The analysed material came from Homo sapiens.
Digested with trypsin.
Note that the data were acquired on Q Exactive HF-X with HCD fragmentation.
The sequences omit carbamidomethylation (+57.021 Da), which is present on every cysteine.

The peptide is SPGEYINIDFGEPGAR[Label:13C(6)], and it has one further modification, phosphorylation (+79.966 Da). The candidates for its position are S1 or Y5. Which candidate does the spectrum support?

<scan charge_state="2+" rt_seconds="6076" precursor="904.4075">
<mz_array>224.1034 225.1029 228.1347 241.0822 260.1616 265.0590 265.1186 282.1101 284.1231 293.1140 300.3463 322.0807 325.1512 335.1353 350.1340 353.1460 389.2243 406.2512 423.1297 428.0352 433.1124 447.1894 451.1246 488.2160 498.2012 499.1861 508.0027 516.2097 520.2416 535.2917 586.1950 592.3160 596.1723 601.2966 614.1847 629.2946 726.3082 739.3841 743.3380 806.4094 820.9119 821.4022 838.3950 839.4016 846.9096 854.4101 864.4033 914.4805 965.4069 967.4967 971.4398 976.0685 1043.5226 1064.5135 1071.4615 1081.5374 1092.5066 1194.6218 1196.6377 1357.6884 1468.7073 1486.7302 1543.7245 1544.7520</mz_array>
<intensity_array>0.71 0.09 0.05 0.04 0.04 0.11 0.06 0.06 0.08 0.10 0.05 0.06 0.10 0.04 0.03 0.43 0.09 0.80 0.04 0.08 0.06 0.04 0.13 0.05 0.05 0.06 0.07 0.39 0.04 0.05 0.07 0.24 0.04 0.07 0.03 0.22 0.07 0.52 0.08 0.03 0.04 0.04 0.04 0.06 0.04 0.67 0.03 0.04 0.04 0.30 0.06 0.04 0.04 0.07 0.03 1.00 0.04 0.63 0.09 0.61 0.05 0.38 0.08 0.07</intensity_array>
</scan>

The modification is placed on S1, which gives S[Phospho]PGEYINIDFGEPGAR[Label:13C(6)]. There is a fit between b4 at 451.1246, y12 at 1357.6884 and y13 at 1486.7302 and S1, and none between b4 at 451.1246, y12 at 1357.6884 and y13 at 1486.7302 and Y5.

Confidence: high
Annotated peaks: y4 = 406.2512, y5 = 535.2917, y6 = 592.3160, y7 = 739.3841, y8 = 854.4101, y9 = 967.4967, y10 = 1081.5374, y11 = 1194.6218, y12 = 1357.6884, y13 = 1486.7302, y15^2+ = 820.9119, b2 = 265.0590, b3 = 322.0807, b4 = 451.1246, b5 = 614.1847, y4-NH3 = 389.2243, y10-NH3 = 1064.5135, y13-H2O = 1468.7073, b3-H3PO4 = 224.1034, b4-H3PO4 = 353.1460, b4-H2O = 433.1124, b5-H3PO4 = 516.2097, b5-H2O = 596.1723, b6-H3PO4 = 629.2946, b7-H3PO4 = 743.3380, b9-H3PO4 = 971.4398, a4 = 423.1297, a5 = 586.1950, internal-IN = 228.1347, internal-EY-CO = 265.1186, internal-PGE = 284.1231, internal-EY = 293.1140, internal-GEY = 350.1340, internal-PGEY = 447.1894, internal-EYIN = 520.2416